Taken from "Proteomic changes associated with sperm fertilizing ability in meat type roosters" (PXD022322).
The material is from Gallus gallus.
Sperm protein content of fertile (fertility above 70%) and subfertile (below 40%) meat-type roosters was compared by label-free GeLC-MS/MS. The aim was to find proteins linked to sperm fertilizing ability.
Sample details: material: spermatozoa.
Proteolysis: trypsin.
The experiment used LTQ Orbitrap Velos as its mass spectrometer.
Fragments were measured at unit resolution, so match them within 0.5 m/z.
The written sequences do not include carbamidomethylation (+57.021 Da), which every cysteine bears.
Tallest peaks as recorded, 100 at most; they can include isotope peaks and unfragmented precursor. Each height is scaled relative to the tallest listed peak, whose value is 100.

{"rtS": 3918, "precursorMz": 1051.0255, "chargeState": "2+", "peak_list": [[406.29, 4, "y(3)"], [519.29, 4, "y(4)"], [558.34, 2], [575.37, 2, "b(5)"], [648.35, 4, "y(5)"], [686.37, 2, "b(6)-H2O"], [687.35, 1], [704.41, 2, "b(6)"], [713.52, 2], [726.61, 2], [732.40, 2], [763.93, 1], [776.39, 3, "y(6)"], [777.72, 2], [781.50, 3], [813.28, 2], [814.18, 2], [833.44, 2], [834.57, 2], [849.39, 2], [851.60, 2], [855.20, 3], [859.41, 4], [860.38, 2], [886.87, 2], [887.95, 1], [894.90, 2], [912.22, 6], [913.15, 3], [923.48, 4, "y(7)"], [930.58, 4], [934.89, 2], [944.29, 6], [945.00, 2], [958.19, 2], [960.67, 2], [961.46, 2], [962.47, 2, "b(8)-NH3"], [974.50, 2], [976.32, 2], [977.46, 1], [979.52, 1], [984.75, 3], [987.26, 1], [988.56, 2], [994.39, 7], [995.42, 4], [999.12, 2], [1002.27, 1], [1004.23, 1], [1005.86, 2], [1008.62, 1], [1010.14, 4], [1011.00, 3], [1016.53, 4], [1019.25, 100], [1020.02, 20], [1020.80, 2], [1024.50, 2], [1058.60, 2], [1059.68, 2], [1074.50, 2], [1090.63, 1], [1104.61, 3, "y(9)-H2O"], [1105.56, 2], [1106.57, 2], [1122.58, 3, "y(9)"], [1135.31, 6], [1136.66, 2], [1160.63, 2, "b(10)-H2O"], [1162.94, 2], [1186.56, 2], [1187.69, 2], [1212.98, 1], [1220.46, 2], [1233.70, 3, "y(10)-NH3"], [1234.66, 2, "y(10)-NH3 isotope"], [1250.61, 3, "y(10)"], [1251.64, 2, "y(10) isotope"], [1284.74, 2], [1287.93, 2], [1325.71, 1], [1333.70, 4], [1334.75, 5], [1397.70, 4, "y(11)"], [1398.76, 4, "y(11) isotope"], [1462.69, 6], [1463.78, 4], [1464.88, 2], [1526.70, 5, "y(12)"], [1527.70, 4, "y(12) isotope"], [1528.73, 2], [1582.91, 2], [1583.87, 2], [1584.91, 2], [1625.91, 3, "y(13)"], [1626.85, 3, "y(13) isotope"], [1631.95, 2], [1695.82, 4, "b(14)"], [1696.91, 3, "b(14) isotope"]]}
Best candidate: TINFVEFQQAM[+15.9949]KEICVK, probability 99%
PTMs: oxidation on M11
Chemical formula: C93H149N23O28S2
Calculated monoisotopic mass: 2100.0384 Da
Intensity explained: 20%
Bond coverage: 10 of 16
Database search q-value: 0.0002
Protein's organism: Gallus gallus